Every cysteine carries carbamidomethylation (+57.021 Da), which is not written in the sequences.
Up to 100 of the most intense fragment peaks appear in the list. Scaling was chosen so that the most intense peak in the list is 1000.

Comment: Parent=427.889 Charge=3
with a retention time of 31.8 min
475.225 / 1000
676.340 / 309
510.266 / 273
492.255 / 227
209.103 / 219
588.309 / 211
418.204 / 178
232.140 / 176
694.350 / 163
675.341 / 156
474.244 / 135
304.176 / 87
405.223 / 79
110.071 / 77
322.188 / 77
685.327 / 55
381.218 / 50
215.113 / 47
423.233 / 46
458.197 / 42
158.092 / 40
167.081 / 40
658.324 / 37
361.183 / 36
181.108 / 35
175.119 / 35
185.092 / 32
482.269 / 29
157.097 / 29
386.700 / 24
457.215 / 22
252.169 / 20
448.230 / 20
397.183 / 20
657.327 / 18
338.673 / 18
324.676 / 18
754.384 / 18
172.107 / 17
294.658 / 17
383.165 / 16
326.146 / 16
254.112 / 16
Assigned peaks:
  175.119 y1+ +R
  232.140 y2+ +G
  361.183 y3+ +Q[+0.9840]
  418.204 y4+ +G
  475.225 y5+ +G
  588.309 y6+ +L
  294.658 y6++
  675.341 y7+ +S
  386.700 y8++ +P
  209.103 b2+ +HA
  322.188 b3+ +L
  423.233 b4+ +T
  510.266 b5+ +S
  694.350 b7+ +PS
  158.092 y1-NH3+
  215.113 y2-NH3+
  458.197 y5-NH3+
  657.327 y7-H2O+
  754.384 y8-H2O+
  304.176 b3-H2O+
  405.223 b4-H2O+
  492.255 b5-H2O+
  676.340 b7-H2O+
  338.673 b7-H2O++
  181.108 a2+
  482.269 a5+
  157.097 internal SP-CO
  167.081 internal SP-H2O
  185.092 internal SP
  110.071 Imm-H
Top hit: HALTSPSLGGQ[+0.9840]GR (firm)
Molecular formula: C53H88N18O19
Calculated mass: 1280.6473 Da
Intensity explained: 89%
Bond coverage: 11 of 12
Protein: Protein Smaug homolog 2 (SAMD4B, Q5PRF9)
Protein positions: 603-615
Residues the ladder does not order: H1-A2

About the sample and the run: The biological source of the sample is Homo sapiens. Proteins were digested with trypsin. The technique used to fragment the peptides was HCD.